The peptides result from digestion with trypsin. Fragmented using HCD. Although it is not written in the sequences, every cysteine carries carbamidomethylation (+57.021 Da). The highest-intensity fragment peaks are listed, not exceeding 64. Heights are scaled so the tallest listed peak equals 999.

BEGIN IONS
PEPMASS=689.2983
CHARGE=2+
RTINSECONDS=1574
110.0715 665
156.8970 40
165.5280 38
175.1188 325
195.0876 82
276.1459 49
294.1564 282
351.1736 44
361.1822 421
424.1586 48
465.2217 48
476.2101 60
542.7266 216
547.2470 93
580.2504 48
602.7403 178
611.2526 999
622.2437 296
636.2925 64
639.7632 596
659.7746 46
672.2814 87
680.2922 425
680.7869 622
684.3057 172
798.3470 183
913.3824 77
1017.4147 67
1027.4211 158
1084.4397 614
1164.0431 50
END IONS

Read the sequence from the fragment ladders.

Charge 2+ and m/z 689.2983 put the neutral mass of the precursor at 1376.582 Da.

y series read C-terminus first; origin at water plus a proton (19.018):
y1 175.1188: +156.1010 = R
y(n) 361.1822: +186.0634 = a gap that could be W, or A + D, or E + G
y(n) 476.2101: +115.0279 = D
y(n) 547.2470: +71.0369 = A
y(n) 684.3057: +137.0587 = H
y(n) 798.3470: +114.0413 = N
y(n) 913.3824: +115.0354 = D
y(n) 1027.4211: +114.0387 = N
y(n) 1084.4397: +57.0186 = G
Difference between MH+ and the last y ion: 293.15 = a gap that could be H + R

b series, read from the N-terminus, beginning at a proton (1.007):
b(n) 294.1564: +293.1491 = a gap that could be H + R
b(n) 351.1736: +57.0172 = G
b(n) 465.2217: +114.0481 = N
b(n) 580.2504: +115.0287 = D
b(n) 1017.4147: +437.1643 = a gap of unknown composition
Mass difference, last b ion to MH+ minus H2O: 342.16 = a gap that could be R + W

Reading, N- to C-terminus: [gap 293.1491]GNDNHAD[gap 186.0634]R (unresolved stretches are given as masses).

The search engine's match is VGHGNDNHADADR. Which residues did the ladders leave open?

293.1491 = VGH (calculated 293.149)
186.0634 = AD (calculated 186.064)
The peptide's calculated mass is 1376.582 Da.

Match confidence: 99%
Peak assignments:
- imm. H, 110.0715
- y1, 175.1188
- internal GH, 195.0876
- b3-H2O, 276.1459
- b3, 294.1564
- b4, 351.1736
- y3, 361.1822
- internal HGND, 424.1586
- b5, 465.2217
- y4, 476.2101
- y10^2+, 542.7266
- y5, 547.2470
- b6, 580.2504
- y11-NH3^2+, 602.7403
- y11^2+, 611.2526
- y12^2+, 639.7632
- p-H2O^2+, 680.2922
- p-NH3^2+, 680.7869
- y6, 684.3057
- y7, 798.3470
- y8, 913.3824
- b10, 1017.4147
- y9, 1027.4211
- y10, 1084.4397